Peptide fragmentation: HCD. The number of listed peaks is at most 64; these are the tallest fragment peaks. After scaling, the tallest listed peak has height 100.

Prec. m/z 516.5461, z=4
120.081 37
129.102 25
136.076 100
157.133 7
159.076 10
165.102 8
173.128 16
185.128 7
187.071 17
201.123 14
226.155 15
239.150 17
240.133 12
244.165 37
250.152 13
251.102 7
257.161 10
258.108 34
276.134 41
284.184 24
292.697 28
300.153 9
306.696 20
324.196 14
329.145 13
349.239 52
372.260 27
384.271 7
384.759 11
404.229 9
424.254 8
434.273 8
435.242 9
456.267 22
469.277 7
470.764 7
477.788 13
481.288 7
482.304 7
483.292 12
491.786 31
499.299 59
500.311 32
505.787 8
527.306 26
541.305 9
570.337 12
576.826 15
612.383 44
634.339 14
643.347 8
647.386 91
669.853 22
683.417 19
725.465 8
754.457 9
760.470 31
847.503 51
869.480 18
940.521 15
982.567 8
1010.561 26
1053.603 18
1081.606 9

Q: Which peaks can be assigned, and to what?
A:
imm F 120.081
y(1)-18 129.102
imm Y 136.076
internal IA-28 157.133
internal AD-28 159.076
internal SI-28 173.128
internal IA 185.128
internal AD 187.071
internal SI 201.123
y(2)-18 226.155
y(2) 244.165
b(4)^2+ 250.152
internal YS 251.102
internal QK 257.161
internal ADA 258.108
internal FQ 276.134
internal IAD 300.153
b(5)^2+ 306.696
y(5)^2+ 324.196
internal ADAA 329.145
y(3) 372.260
b(3) 384.271
internal FQK 404.229
y(7)^2+ 424.254
b(12)^3+ 435.242
b(8)^2+ 456.267
b(4)-18 481.288
y(4)-18 482.304
y(4)-17 483.292
b(9)^2+ 491.786
b(4) 499.299
y(8)^2+ 505.787
b(10)^2+ 527.306
y(9)^2+ 541.305
y(10)^2+ 576.826
b(5) 612.383
y(11)^2+ 634.339
b(12)-18^2+ 643.347
y(5) 647.386
y(12)^2+ 669.853
b(6) 725.465
y(6) 760.470
y(7) 847.503
b(9) 982.567
y(8) 1010.561
b(10) 1053.603
y(9) 1081.606

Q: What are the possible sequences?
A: RKVDIIADAAYSIFQKPK - very high

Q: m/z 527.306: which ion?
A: m/z 527.306 = b(10)^2+; the first 10 residues (RKVDIIADAA), charge 2+.